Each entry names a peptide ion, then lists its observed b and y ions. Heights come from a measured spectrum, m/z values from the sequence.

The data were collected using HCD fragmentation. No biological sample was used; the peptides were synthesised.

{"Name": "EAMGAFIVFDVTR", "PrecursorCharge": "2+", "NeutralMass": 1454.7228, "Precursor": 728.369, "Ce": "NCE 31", "peaks": [[175.12,200,"y1"],[201.09,420,"b2"],[276.17,90,"y2"],[375.24,250,"y3"],[389.15,80,"b4"],[460.19,90,"b5"],[490.26,170,"y4"],[607.25,70,"b6"],[637.33,520,"y5"],[736.40,990,"y6"],[849.48,860,"y7"],[996.55,1000,"y8"],[1067.59,300,"y9"],[1124.61,660,"y10"],[1255.65,180,"y11"]]}

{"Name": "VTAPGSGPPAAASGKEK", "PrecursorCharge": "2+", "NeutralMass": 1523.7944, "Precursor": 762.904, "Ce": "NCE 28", "peaks": [[201.12,10,"b2"],[276.16,20,"y2"],[513.27,10,"b6"],[548.30,20,"y5"],[550.29,20,"y12^2"],[570.29,20,"b7"],[619.34,20,"y6"],[627.33,1000,"y14^2"],[662.85,330,"y15^2"],[690.38,20,"y7"],[713.37,40,"y16^2"],[858.47,20,"y9"],[955.52,110,"y10"],[1012.54,70,"y11"],[1099.57,20,"y12"],[1156.60,40,"y13"],[1253.65,110,"y14"],[1324.69,10,"y15"]]}

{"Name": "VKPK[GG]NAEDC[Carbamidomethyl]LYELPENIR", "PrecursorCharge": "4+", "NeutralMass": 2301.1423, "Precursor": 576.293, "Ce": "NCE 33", "peaks": [[175.12,40,"y1"],[228.17,110,"b2"],[288.20,10,"y2"],[314.67,320,"y5^2"],[371.22,30,"y6^2"],[402.25,90,"y3"],[441.25,10,"b7^2"],[531.29,140,"y4"],[578.77,70,"b9^2"],[628.34,1000,"y5"],[635.32,90,"b10^2"],[716.85,50,"b11^2"],[741.43,140,"y6"],[781.37,30,"b12^2"],[870.47,100,"y7"],[881.48,20,"b7"],[996.51,20,"b8"],[1033.53,40,"y8"],[1156.54,20,"b9"],[1269.63,40,"b10"]]}